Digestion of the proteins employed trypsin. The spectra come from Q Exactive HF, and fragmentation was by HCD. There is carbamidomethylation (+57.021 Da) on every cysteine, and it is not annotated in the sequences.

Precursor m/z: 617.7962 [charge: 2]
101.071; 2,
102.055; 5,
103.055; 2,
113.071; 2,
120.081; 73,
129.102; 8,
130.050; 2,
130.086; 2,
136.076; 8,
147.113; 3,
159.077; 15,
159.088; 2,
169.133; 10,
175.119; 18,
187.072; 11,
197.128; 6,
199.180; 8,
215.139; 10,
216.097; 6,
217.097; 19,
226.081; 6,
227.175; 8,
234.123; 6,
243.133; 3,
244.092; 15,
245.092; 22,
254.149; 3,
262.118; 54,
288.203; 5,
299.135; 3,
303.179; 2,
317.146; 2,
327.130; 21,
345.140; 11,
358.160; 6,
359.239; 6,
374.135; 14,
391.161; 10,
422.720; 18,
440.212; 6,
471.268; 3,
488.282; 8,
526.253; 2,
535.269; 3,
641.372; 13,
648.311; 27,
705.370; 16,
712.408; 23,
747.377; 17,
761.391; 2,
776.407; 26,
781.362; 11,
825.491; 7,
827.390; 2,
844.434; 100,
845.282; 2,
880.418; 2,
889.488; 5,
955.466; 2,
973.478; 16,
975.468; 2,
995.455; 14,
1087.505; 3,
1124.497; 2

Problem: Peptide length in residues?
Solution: It contains 10 residues.

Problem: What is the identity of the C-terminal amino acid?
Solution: Arginine (R)

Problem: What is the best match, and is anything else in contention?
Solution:
1) FNEPVCEALR, 99%

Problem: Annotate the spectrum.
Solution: 844.43 = y7 | 120.08 = Imm-F | 262.12 = b2 | 648.31 = y5 | 245.09 = b2-17 | 175.12 = y1 | 422.72 = y7^2 | 747.38 = y6 | 973.48 = y8 | 244.09 = NE internal | 374.14 = b3-17 | 391.16 = b3 | 169.13 = PV-28 internal | 488.28 = y4 | 234.12 = a2 | 440.21 = NEPV internal | 359.24 = y3 | 197.13 = PV internal | 226.08 = NE-18 internal | 216.10 = NE-28 internal | 102.06 = Imm-E | 288.20 = y2 | 955.47 = y8-18

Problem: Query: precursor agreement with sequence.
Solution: Error -2.7 ppm vs. calculated m/z 617.7979.

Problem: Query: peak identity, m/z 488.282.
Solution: Assignment for m/z 488.282: y4, i.e. the last 4 residues (EALR), charge 1+.

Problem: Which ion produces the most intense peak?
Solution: The signal at m/z 844.434 is annotated y7: the last 7 residues (PVCEALR), charge 1+.

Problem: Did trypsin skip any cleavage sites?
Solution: It has none.